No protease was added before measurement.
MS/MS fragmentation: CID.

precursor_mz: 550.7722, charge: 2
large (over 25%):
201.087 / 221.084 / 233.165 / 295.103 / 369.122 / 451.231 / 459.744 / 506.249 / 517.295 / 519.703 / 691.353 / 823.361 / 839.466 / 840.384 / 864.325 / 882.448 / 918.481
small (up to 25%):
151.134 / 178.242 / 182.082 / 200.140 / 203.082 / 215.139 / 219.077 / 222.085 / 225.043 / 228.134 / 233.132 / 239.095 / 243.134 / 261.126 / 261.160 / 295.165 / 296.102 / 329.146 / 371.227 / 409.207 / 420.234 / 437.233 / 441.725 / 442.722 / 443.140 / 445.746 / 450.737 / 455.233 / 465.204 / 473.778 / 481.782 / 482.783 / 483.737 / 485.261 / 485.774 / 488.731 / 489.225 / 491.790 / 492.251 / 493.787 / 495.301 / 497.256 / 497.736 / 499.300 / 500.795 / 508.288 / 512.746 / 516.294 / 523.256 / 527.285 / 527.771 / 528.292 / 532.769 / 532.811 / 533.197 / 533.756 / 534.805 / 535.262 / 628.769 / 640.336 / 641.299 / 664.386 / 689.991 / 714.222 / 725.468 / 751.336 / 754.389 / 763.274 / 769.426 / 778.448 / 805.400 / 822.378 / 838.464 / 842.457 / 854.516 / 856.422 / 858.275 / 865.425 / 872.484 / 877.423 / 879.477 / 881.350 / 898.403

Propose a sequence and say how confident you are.
FLNEHLQEA [confident]

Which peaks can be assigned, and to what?
y2-H2O+ (201.09) | a2+ (233.17) | b2+ (261.16) | y3-H2O+ (329.15) | b7++ (441.73) | b8-NH3++ (497.74) | b8++ (506.25) | b5+ (641.30) | b6+ (754.39) | y7-H2O+ (822.38) | y7-NH3+ (823.36) | y7+ (840.38) | b7-NH3+ (865.43) | b7+ (882.45)
Likely co-fragmented peptide: SRYQGVNLY (2+, m/z 550.28): y1+ (182.08) | y2+ (295.17) | y3+ (409.21) | b4+ (535.26) | b6+ (691.35) | b7+ (805.40) | y7+ (856.42) | b8+ (918.48)